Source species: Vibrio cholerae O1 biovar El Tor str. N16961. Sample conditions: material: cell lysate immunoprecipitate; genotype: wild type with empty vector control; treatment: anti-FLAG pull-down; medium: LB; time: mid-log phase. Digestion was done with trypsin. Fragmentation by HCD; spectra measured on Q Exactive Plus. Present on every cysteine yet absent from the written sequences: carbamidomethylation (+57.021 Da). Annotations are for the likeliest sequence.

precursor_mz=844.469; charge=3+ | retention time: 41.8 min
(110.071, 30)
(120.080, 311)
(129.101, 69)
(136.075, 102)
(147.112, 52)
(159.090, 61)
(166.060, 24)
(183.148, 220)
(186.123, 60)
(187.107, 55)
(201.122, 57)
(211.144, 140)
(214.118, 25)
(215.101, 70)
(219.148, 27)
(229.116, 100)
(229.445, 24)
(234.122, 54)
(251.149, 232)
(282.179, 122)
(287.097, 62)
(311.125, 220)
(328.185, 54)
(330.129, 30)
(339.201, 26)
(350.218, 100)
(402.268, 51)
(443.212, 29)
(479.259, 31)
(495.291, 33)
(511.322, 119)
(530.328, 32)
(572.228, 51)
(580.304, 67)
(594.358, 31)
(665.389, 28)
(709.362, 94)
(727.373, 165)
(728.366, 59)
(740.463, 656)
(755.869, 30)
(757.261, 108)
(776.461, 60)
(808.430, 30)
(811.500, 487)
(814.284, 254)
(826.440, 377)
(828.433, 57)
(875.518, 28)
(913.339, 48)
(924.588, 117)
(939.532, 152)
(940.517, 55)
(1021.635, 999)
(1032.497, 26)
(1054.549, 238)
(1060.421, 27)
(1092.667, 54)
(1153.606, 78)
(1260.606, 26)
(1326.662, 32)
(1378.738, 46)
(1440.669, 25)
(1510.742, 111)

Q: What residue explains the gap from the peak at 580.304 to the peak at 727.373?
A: Taking the difference yields 147.069, in agreement with phenylalanine (F), residue mass 147.068.

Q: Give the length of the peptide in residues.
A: Its length is 24 residues.

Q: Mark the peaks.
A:
y1 +K: 147.112
y4 +GVV: 402.268
y5 +Q: 530.328
y7 +PL: 740.463
y8 +A: 811.500
y9 +I: 924.588
y10 +P: 1021.635
y10^2: 511.322
y11 +A: 1092.667
b2 +LH: 251.149
b3 +V: 350.218
b4 +E: 479.259
b5 +T: 580.304
b6 +F: 727.373
b7 +V: 826.440
b8 +L: 939.532
b9 +D: 1054.549
b10 +V: 1153.606
b14: 1510.742
b14^2: 755.869
y1-H2O: 129.101
b6-H2O: 709.362
b7-H2O: 808.430
int(PI-CO): 183.148
int(DV-CO): 187.107
int(VE-CO): 201.122
int(PI): 211.144
int(DV): 215.101
int(VE): 229.116
int(API): 282.179
int(DGN): 287.097
int(VLD): 328.185
int(DVD): 330.129
int(PLQ): 339.201
int(LDVD): 443.212
int(PLQGV): 495.291
int(PLQGVV): 594.358
immonium H: 110.071
immonium F: 120.080

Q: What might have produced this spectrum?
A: LHVETFVLDVDGNAPIAPLQGVVK
Match confidence: very high

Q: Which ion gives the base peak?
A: For m/z 1021.635, the assignment is y10: the last 10 residues (PIAPLQGVVK), charge 1+.

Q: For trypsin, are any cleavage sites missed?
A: No site was missed.